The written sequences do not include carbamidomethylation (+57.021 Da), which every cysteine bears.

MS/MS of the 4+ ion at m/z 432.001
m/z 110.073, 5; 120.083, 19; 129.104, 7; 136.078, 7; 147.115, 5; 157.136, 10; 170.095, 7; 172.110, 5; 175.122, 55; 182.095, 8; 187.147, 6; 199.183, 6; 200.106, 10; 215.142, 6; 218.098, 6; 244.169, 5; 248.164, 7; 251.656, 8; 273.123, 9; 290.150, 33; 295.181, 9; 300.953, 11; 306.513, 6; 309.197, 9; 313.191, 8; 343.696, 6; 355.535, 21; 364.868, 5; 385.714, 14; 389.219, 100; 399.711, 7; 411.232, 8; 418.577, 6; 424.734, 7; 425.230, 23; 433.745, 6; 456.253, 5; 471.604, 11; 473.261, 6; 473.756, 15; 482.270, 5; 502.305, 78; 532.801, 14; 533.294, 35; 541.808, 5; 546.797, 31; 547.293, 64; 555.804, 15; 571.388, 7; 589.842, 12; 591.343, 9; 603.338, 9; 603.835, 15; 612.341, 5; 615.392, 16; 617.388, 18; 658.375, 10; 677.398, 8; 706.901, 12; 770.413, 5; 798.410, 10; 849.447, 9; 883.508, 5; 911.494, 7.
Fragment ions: y1 +R = 175.122, y2 +D = 290.150, y3 +V = 389.219, y4 +L = 502.305, y4^2 = 251.656, y5 +L = 615.392, y9^2 = 589.842, y10^2 +H = 658.375, y11^2 +P = 706.901, y11^3 = 471.604, b2 +QA = 200.106, b3 +L = 313.191, b7^2 = 433.745, b8^2 +P = 482.270, b9^2 +F = 555.804, b10^2 +L = 612.341, y2-NH3 = 273.123, b2-H2O = 182.095, b3-H2O = 295.181, b6-NH3^2 = 343.696, b7-NH3 = 849.447, b7-H2O^2 = 424.734, b7-NH3^2 = 425.230, b8-H2O^2 = 473.261, b8-NH3^2 = 473.756, b9-H2O^2 = 546.797, b9-NH3^2 = 547.293, b10-H2O^2 = 603.338, b10-NH3^2 = 603.835, a2 = 172.110, PHRYPF internal = 798.410, immonium H = 110.073, immonium F = 120.083, immonium Y = 136.078
Peptide candidates: {"QALPHRYPFLLVDR": "almost certain"}
Theoretical neutral mass: 1723.9522 Da | From protein: 3-hydroxyacyl-[acyl-carrier-protein] dehydratase FabZ (fabZ, A0A1D2K5T4) | Location: 9-22

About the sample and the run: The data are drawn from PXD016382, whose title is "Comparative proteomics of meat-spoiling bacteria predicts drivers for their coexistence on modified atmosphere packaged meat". Experimental condition: material: bacterial cells; medium: meat simulation medium; time: exponential growth phase. Proteolysis: trypsin. The instrument was Q Exactive HF-X, and the fragmentation method was HCD.